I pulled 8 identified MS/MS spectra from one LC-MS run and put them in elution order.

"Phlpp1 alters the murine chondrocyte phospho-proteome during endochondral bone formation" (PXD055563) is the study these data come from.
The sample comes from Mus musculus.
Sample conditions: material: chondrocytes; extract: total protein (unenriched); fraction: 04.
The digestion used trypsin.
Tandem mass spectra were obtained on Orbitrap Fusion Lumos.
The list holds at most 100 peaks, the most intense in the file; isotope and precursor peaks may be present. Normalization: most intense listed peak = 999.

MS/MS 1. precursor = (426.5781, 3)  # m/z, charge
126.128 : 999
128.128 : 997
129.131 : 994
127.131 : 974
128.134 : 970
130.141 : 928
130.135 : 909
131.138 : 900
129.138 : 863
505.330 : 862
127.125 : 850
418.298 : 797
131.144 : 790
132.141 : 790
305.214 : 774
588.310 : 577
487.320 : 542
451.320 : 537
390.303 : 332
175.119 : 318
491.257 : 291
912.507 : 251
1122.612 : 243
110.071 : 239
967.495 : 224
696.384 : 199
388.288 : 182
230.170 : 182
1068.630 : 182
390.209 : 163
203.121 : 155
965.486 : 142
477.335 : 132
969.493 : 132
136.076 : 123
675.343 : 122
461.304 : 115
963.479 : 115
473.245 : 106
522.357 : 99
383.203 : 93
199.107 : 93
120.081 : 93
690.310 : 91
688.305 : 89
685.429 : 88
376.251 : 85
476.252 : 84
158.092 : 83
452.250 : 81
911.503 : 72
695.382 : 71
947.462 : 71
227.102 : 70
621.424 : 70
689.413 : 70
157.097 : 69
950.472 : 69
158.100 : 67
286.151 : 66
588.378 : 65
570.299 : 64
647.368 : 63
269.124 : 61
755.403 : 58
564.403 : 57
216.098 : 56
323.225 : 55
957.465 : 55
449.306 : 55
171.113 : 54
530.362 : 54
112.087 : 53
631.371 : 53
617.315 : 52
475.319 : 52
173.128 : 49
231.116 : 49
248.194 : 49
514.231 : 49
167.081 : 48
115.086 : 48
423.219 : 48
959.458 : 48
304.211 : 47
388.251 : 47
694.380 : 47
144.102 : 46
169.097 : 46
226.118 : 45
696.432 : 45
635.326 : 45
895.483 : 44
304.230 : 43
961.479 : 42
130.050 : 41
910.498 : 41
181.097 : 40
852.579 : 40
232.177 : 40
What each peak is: y1 +R = 175.119; y3 +SQ = 390.209; y4 +T = 491.257; y5 +P = 588.310; y6 +S = 675.343; b1 +[TMTpro]-L = 418.298; b2 +S = 505.330; b4 +PS = 689.413; y1-NH3 = 158.092; y2-NH3 = 286.151; y4-H2O = 473.245; y5-H2O = 570.299; b2-H2O = 487.320; a1 = 390.303; a2 = 477.335; R-NH3 immonium = 112.087; tag ion = 305.214; tag reporter = 126.128; tag reporter = 127.125; tag reporter = 127.131; tag reporter = 128.128; tag reporter = 128.134; tag reporter = 129.131; tag reporter = 129.138; tag reporter = 130.135; tag reporter = 130.141; tag reporter = 131.138; tag reporter = 131.144; tag reporter = 132.141
Peptide: [TMTpro]-LSPSPTSQR selected as M+1, probability 99%

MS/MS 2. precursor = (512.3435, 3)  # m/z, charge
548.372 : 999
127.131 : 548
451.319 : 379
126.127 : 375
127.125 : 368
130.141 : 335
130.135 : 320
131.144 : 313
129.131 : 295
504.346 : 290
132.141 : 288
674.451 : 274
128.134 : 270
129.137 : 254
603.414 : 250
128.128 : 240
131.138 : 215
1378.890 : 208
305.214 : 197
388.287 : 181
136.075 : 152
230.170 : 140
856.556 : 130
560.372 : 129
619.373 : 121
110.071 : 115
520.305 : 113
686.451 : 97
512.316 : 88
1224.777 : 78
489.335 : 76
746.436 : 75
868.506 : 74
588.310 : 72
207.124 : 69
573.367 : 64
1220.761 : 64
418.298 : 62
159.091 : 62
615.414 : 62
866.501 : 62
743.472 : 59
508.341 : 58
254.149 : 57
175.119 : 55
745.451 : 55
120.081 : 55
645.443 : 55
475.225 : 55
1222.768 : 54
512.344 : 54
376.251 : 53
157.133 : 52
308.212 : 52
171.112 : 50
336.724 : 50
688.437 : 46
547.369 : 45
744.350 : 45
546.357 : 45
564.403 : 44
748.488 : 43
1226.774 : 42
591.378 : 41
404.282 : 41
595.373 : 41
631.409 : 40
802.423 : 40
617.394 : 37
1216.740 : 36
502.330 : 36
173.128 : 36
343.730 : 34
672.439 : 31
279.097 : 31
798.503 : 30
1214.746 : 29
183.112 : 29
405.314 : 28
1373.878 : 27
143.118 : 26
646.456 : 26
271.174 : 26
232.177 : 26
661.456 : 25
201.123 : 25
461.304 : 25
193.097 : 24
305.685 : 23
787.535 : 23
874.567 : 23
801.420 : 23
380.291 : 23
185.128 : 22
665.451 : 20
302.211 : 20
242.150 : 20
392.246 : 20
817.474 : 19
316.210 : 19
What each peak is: y1 +K[TMTpro] = 451.319; y2 +P = 548.372; y3 +L = 661.456; y4 +S = 748.488; b2 +K[TMTpro]A = 504.346; b3 +V = 603.414; b3^2+ = 302.211; b4 +A = 674.451; b5 +I = 787.535; b6 +S = 874.567; b6-H2O = 856.556; a1 = 405.314; a4 = 646.456; prec^3+ = 512.344; int. AVA = 242.150; tag ion = 305.214; tag reporter = 126.127; tag reporter = 127.125; tag reporter = 127.131; tag reporter = 128.128; tag reporter = 128.134; tag reporter = 129.131; tag reporter = 129.137; tag reporter = 130.135; tag reporter = 130.141; tag reporter = 131.138; tag reporter = 131.144; tag reporter = 132.141
Peptide: K[TMTpro]AVAISLPK[TMTpro], probability 90%

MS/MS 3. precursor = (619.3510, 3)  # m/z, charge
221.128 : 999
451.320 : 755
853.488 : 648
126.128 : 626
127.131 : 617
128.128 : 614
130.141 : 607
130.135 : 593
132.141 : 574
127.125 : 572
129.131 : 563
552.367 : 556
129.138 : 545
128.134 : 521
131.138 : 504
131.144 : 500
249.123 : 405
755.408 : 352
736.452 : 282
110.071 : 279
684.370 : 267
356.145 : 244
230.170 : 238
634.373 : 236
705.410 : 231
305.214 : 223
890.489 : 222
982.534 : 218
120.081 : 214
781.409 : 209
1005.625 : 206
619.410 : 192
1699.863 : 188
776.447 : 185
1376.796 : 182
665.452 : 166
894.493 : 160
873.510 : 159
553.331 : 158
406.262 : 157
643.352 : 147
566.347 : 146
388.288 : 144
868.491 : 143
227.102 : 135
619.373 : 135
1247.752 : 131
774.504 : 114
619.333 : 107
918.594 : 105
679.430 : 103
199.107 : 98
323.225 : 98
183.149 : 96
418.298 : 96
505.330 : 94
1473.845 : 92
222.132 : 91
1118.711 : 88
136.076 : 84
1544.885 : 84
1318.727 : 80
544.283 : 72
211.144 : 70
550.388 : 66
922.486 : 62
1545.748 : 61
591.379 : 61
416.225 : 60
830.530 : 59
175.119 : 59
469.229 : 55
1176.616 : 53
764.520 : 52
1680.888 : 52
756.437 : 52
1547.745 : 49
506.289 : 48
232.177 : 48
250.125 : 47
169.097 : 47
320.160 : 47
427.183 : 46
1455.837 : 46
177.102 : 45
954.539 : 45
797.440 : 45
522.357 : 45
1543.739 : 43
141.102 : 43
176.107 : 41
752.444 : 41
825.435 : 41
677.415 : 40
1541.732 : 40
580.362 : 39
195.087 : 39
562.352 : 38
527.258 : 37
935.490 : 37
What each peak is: y1 +K[TMTpro] = 451.320; y2 +D = 566.347; y3 +L = 679.430; y4 +G = 736.452; y5 +H = 873.510; b1 +[TMTpro]-T = 406.262; b2 +F = 553.331; b3 +M = 684.370; b4 +A = 755.408; b5 +L = 868.491; b6 +N = 982.534; b8 +HG = 1176.616; y9-NH3^2+ = 643.352; a6 = 954.539; H immonium = 110.071; F immonium = 120.081; tag ion = 305.214; tag reporter = 126.128; tag reporter = 127.125; tag reporter = 127.131; tag reporter = 128.128; tag reporter = 128.134; tag reporter = 129.131; tag reporter = 129.138; tag reporter = 130.135; tag reporter = 130.141; tag reporter = 131.138; tag reporter = 131.144; tag reporter = 132.141
Peptide: [TMTpro]-TFMALNHGLDK[TMTpro] selected as M+1, probability 99%

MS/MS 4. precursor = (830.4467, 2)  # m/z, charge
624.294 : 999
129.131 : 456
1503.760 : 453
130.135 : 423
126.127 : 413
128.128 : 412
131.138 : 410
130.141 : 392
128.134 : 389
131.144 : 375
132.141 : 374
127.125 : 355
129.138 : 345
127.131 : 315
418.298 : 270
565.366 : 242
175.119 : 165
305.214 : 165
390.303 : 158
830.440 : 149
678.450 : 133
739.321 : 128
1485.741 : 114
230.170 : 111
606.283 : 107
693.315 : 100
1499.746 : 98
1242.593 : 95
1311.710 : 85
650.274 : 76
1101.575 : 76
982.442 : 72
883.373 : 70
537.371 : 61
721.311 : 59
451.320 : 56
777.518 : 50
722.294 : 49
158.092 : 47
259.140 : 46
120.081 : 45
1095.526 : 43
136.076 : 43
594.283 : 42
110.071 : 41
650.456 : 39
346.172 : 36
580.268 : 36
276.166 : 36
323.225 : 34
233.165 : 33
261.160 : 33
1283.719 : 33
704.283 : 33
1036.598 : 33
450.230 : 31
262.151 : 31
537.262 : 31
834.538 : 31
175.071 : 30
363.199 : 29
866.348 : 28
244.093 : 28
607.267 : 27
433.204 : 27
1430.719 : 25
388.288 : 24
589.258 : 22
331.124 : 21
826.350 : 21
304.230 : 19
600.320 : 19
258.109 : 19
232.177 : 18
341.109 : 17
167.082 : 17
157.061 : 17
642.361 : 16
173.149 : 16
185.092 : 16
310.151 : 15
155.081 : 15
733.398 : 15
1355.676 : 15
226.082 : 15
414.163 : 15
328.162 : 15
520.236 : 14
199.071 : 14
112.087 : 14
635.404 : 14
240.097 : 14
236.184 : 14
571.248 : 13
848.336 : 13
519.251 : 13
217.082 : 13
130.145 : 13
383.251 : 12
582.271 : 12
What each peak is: y1 +R = 175.119; y2 +T = 276.166; y3 +S = 363.199; y4 +S = 450.230; y5 +S = 537.262; y6 +S = 624.294; y7 +N[Deamidated] = 739.321; y8 +S = 826.350; y9 +G = 883.373; y10 +V = 982.442; y11 +I = 1095.526; y12 +F = 1242.593; b1 +[TMTpro]-L = 418.298; b2 +F = 565.366; b3 +I = 678.450; b4 +V = 777.518; b5 +G = 834.538; b7 +SN[Deamidated] = 1036.598; y1-NH3 = 158.092; y2-NH3 = 259.140; y3-NH3 = 346.172; y4-NH3 = 433.204; y5-H2O = 519.251; y5-NH3 = 520.236; y6-H2O = 606.283; y6-NH3 = 607.267; y7-H2O = 721.311; y7-NH3 = 722.294; y9-NH3 = 866.348; a1 = 390.303; a2 = 537.371; a3 = 650.456; int. SS-H2O = 157.061; int. SS = 175.071; int. FI-CO = 233.165; int. FI = 261.160; R-NH3 immonium = 112.087; F immonium = 120.081; tag ion = 305.214; tag reporter = 126.127; tag reporter = 127.125; tag reporter = 127.131; tag reporter = 128.128; tag reporter = 128.134; tag reporter = 129.131; tag reporter = 129.138; tag reporter = 130.135; tag reporter = 130.141; tag reporter = 130.145; tag reporter = 131.138; tag reporter = 131.144; tag reporter = 132.141
Peptide: [TMTpro]-LFIVGSN[Deamidated]SSSSTR, probability 99%

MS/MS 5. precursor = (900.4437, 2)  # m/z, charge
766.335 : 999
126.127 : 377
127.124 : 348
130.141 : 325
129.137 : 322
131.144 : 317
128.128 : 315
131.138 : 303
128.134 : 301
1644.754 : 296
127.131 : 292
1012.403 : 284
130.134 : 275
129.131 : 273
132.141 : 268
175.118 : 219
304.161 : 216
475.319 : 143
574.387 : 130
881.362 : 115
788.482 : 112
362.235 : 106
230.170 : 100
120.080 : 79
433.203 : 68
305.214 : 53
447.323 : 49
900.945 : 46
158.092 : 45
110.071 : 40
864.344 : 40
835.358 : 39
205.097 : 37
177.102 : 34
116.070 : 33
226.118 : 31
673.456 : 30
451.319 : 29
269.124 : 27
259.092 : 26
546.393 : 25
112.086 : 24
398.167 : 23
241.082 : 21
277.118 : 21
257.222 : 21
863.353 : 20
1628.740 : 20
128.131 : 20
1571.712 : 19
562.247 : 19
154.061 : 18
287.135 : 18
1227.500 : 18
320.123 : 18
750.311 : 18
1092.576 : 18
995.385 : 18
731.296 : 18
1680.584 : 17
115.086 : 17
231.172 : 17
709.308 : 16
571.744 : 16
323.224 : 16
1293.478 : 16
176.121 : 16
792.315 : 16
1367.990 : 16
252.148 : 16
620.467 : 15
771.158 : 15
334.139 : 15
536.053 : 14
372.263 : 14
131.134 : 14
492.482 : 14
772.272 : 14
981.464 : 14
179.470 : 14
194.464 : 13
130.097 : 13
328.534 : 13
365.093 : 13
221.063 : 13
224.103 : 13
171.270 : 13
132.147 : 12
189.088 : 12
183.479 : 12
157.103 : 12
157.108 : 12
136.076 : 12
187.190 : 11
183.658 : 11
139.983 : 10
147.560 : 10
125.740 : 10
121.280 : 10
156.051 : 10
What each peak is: y1 +R = 175.118; y2 +E = 304.161; y3 +E = 433.203; y4 +E = 562.247; y5 +F = 709.308; y6 +G = 766.335; y7 +N[Deamidated] = 881.362; y8 +M = 1012.403; b1 +[TMTpro]-G = 362.235; b2 +L = 475.319; b3 +V = 574.387; b4 +V = 673.456; b5 +D = 788.482; y1-H2O = 157.108; y1-NH3 = 158.092; y2-NH3 = 287.135; y7-H2O = 863.353; y7-NH3 = 864.344; y8-NH3 = 995.385; a2 = 447.323; a3 = 546.393; int. GF-CO = 177.102; int. GF = 205.097; int. EE-H2O = 241.082; int. EE = 259.092; int. FE = 277.118; int. N[Deamidated]GF = 320.123; int. GFE = 334.139; R-NH3 immonium = 112.086; F immonium = 120.080; tag ion = 305.214; tag reporter = 126.127; tag reporter = 127.124; tag reporter = 127.131; tag reporter = 128.128; tag reporter = 128.131; tag reporter = 128.134; tag reporter = 129.131; tag reporter = 129.137; tag reporter = 130.134; tag reporter = 130.141; tag reporter = 131.134; tag reporter = 131.138; tag reporter = 131.144; tag reporter = 132.141; tag reporter = 132.147; y1 isotope = 176.121
Peptide: [TMTpro]-GLVVDMN[Deamidated]GFEEER, probability 90%

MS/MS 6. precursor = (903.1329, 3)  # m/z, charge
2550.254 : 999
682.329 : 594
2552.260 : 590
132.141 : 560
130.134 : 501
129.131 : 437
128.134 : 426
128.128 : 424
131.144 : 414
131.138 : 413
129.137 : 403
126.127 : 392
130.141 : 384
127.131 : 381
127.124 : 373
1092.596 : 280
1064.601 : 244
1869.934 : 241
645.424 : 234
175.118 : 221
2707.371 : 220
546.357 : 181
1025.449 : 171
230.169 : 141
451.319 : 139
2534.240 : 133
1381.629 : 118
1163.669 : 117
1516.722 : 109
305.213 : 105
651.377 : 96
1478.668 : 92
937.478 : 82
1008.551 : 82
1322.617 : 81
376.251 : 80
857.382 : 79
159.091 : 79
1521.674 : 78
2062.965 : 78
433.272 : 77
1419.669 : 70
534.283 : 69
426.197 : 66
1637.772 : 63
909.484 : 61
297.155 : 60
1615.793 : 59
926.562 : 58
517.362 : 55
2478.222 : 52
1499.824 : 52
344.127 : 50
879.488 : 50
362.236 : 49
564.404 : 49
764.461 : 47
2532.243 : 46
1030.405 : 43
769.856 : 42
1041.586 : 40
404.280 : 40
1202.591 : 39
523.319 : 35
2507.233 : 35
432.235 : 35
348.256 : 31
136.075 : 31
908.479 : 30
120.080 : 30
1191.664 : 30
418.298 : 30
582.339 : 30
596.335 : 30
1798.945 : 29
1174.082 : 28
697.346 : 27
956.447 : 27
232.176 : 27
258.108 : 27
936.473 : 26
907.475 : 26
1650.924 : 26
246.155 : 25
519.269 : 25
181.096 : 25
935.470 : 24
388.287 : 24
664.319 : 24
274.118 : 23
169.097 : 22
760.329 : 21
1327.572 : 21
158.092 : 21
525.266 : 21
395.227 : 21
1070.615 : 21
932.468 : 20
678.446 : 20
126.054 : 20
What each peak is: y1 +R = 175.118; y2 +A = 246.155; y3 +W = 432.235; y4 +S = 519.269; y5 +Y = 682.329; y8 +PMD = 1025.449; y11 +PTV = 1322.617; y12 +P = 1419.669; y13 +P = 1516.722; y14 +V = 1615.793; y18 = 2062.965; b1 +[TMTpro]-G = 362.236; b2 +A = 433.272; b3 +I = 546.357; b4 +V = 645.424; b8 = 1092.596; b9 +V = 1191.664; y1-NH3 = 158.092; y5-H2O = 664.319; a8 = 1064.601; a9 = 1163.669; prec = 2707.371; int. PAQ = 297.155; int. PMD = 344.127; int. PPTV = 395.227; Y immonium = 136.075; W immonium = 159.091; tag ion = 305.213; tag reporter = 126.127; tag reporter = 127.124; tag reporter = 127.131; tag reporter = 128.128; tag reporter = 128.134; tag reporter = 129.131; tag reporter = 129.137; tag reporter = 130.134; tag reporter = 130.141; tag reporter = 131.138; tag reporter = 131.144; tag reporter = 132.141
Peptide: [TMTpro]-GAIVPAQEVPPPTVPMDYSWAR + a sodium ion in place of a proton (+21.982 Da) (site open), probability 90%

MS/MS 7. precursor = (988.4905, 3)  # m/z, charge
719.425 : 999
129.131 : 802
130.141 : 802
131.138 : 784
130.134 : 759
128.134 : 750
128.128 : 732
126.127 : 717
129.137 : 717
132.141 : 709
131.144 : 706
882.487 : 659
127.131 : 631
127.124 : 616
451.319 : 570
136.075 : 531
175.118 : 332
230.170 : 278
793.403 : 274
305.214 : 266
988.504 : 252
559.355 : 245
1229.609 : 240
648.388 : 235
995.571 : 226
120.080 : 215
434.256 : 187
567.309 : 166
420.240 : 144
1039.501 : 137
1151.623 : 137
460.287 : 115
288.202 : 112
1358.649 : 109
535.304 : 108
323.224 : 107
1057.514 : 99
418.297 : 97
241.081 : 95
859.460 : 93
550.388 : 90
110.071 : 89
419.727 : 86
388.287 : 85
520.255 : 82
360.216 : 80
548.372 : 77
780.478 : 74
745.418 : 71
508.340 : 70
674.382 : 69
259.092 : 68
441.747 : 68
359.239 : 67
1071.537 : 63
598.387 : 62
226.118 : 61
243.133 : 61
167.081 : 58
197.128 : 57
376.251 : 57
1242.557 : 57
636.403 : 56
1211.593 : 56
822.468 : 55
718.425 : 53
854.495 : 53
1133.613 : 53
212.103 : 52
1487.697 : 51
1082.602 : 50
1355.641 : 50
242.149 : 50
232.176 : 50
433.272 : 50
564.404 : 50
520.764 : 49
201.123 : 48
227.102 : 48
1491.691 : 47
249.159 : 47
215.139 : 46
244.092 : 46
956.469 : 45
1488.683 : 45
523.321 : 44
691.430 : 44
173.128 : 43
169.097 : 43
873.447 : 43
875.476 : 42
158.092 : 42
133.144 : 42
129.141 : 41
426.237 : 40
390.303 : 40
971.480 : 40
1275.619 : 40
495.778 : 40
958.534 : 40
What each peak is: y1 +R = 175.118; y2 +L = 288.202; y3 +A = 359.239; y4 +T = 460.287; y5 +V = 559.355; y6 +D = 674.382; y7 +A = 745.418; y8 +N = 859.460; b1 +[TMTpro]-E = 434.256; b2 +T = 535.304; b3 +L = 648.388; b4 +A = 719.425; b5 +Y = 882.487; b6 +L = 995.571; b7 +S = 1082.602; y1-NH3 = 158.092; y9-NH3 = 971.480; y10-CH4SO = 1071.537; y12-CH4SO = 1229.609; y13-CH4SO = 1358.649; y14-CH4SO = 1487.697; b8-H2O = 1151.623; a4 = 691.430; a5 = 854.495; int. LS-CO = 173.128; int. TL-H2O = 197.128; int. LS = 201.123; int. TL = 215.139; int. EE-H2O = 241.081; int. LE = 243.133; int. EN = 244.092; int. EE = 259.092; Y immonium = 136.075; tag ion = 305.214; tag reporter = 126.127; tag reporter = 127.124; tag reporter = 127.131; tag reporter = 128.128; tag reporter = 128.134; tag reporter = 129.131; tag reporter = 129.137; tag reporter = 129.141; tag reporter = 130.134; tag reporter = 130.141; tag reporter = 131.138; tag reporter = 131.144; tag reporter = 132.141; tag reporter = 133.144
Peptide: [TMTpro]-ETLAYLSSLEEEGTM[Oxidation]ENADVTALR selected as M+1, probability 99%

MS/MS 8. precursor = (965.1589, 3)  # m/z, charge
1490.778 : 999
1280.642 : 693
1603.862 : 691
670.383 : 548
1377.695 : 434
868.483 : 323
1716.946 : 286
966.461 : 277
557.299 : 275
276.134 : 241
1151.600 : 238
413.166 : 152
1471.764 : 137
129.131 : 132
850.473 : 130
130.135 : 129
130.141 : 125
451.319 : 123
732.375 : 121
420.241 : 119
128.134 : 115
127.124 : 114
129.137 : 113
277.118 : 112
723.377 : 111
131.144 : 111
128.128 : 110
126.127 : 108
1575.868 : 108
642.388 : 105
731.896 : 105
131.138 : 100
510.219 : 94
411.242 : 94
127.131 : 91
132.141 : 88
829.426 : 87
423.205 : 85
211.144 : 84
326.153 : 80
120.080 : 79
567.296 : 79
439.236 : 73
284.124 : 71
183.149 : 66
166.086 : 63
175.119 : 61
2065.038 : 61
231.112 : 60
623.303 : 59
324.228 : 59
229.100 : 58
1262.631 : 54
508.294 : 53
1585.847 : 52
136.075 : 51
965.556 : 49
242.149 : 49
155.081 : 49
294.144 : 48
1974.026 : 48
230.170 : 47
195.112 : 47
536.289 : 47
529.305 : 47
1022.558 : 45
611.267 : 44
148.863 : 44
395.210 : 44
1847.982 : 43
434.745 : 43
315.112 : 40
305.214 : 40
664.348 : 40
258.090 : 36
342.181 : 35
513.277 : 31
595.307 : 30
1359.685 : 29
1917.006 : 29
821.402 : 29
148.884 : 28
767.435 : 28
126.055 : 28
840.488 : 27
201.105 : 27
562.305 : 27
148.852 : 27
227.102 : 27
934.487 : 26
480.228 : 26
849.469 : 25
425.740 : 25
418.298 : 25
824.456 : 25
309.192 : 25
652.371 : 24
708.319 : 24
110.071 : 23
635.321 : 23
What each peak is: y1 +F = 166.086; y2 +Q = 294.144; y5 +PMI = 635.321; y6 +P = 732.375; y7 +P = 829.426; b1 +[TMTpro]-D = 420.241; b2 +H = 557.299; b3 +L = 670.383; b4 +P = 767.435; b5 +T = 868.483; b5^2+ = 434.745; b7 +PG = 1022.558; b8 +E = 1151.600; b9 +E = 1280.642; b10 +P = 1377.695; b11 +L = 1490.778; b12 +I = 1603.862; b13 +L = 1716.946; b14 +M = 1847.982; b16 +C[Carbamidomethyl]G = 2065.038; y2-H2O = 276.134; y2-NH3 = 277.118; b3-H2O = 652.371; b5-H2O = 850.473; b5-H2O^2+ = 425.740; b8-H2O^2+ = 567.296; b9-H2O = 1262.631; b10-H2O = 1359.685; b12-H2O = 1585.847; a2 = 529.305; a3 = 642.388; a5 = 840.488; a12 = 1575.868; int. PG = 155.081; int. LP-CO = 183.149; int. PP = 195.112; int. PM-CO = 201.105; int. LP = 211.144; int. EP = 227.102; int. PM = 229.100; int. IQ = 242.149; int. PGE = 284.124; int. C[Carbamidomethyl]GP = 315.112; int. PLI = 324.228; int. PPM = 326.153; int. PMI = 342.181; int. PGEE = 413.166; int. PPPM = 423.205; int. PPMI = 439.236; int. PGEEP = 510.219; int. PPPMI = 536.289; int. PTPGEE = 611.267; int. PGEEPL = 623.303; int. PPPMIQ = 664.348; H immonium = 110.071; F immonium = 120.080; tag ion = 305.214; tag reporter = 126.127; tag reporter = 127.124; tag reporter = 127.131; tag reporter = 128.128; tag reporter = 128.134; tag reporter = 129.131; tag reporter = 129.137; tag reporter = 130.135; tag reporter = 130.141; tag reporter = 131.138; tag reporter = 131.144; tag reporter = 132.141
Peptide: [TMTpro]-DHLPTPGEEPLILMC[Carbamidomethyl]GPPPMIQF, probability 99%